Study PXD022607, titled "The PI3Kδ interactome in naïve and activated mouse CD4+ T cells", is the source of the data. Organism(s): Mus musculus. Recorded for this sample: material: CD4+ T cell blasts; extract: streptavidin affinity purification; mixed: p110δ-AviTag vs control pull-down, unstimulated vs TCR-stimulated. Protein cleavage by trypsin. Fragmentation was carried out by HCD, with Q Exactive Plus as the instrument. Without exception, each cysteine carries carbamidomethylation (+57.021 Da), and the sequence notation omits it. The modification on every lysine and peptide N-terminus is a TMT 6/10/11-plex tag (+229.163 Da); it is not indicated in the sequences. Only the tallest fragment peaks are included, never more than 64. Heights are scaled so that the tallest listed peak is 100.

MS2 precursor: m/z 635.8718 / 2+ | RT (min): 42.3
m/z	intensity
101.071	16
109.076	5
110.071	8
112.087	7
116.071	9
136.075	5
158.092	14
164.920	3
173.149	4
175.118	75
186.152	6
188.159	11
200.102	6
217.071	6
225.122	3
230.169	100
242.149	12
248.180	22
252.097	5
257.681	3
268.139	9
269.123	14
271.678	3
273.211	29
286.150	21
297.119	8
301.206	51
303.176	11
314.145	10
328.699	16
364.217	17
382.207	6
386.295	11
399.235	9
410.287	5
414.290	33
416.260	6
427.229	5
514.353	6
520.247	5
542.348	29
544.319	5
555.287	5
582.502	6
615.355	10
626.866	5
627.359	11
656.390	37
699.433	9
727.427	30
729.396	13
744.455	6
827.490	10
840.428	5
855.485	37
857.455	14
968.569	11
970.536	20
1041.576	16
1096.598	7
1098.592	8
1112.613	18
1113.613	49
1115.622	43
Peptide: ALQNAQLQR (secure)
Mods: only the fixed ones
Elemental formula: C51[13C]4H96N17[15N]O16
Matched intensity: 67%
Bond coverage: 8 of 8
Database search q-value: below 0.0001
Identified fragments:
m/z 175.118: y1
m/z 303.176: y2
m/z 416.260: y3
m/z 544.319: y4
m/z 615.355: y5
m/z 729.396: y6
m/z 857.455: y7
m/z 970.536: y8
m/z 301.206: b1
m/z 414.290: b2
m/z 542.348: b3
m/z 656.390: b4
m/z 727.427: b5
m/z 855.485: b6
m/z 968.569: b7
m/z 158.092: y1-NH3
m/z 286.150: y2-NH3
m/z 399.235: y3-NH3
m/z 840.428: y7-NH3
m/z 273.211: a1
m/z 386.295: a2
m/z 514.353: a3
m/z 699.433: a5
m/z 827.490: a6
m/z 626.866: precursor-H2O^2+
m/z 627.359: precursor-NH3^2+
m/z 200.102: AQ internal
m/z 242.149: LQ internal
m/z 314.145: QNA internal
m/z 427.229: LQNA internal
m/z 101.071: imm. Q
m/z 112.087: imm. R-NH3
m/z 230.169: whole tag